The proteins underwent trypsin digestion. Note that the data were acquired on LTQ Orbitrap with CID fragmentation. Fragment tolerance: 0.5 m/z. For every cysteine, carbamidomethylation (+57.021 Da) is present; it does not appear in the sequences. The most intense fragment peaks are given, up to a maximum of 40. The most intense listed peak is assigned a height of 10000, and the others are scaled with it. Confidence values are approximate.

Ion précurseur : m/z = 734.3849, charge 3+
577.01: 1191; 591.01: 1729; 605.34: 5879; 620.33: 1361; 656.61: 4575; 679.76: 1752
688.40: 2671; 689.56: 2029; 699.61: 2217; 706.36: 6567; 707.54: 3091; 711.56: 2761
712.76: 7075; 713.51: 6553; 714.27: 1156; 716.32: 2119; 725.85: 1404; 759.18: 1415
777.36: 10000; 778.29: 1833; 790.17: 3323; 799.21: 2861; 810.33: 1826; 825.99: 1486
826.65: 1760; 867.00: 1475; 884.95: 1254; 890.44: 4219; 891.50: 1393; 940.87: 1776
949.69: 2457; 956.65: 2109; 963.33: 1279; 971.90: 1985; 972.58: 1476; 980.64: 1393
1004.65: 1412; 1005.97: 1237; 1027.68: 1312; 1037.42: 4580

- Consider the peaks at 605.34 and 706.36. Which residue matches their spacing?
  It works out to 101.02, which fits threonine (T) (residue mass 101.05).

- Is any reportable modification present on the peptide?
  No.

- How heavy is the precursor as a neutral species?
  Take the m/z, subtract 1.00728, multiply what remains by 3, and you get 2200.133 Da.

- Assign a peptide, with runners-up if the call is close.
  KLQVLEDDKELLATGDEER - 99%

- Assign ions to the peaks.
  605.34	y5
656.61	b11++
688.40	y12++ or y6-H2O
706.36	y6
707.54	y6 13C
711.56	b6
712.76	b12++
777.36	y7
778.29	y7 13C
790.17	b14-H2O++
799.21	b14++
867.00	y15++
884.95	b16++
890.44	y8
891.50	y8 13C
949.69	b17++
980.64	y17++
1037.42	y18++

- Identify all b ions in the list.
  b6, b11, b12, b14, b16 and b17.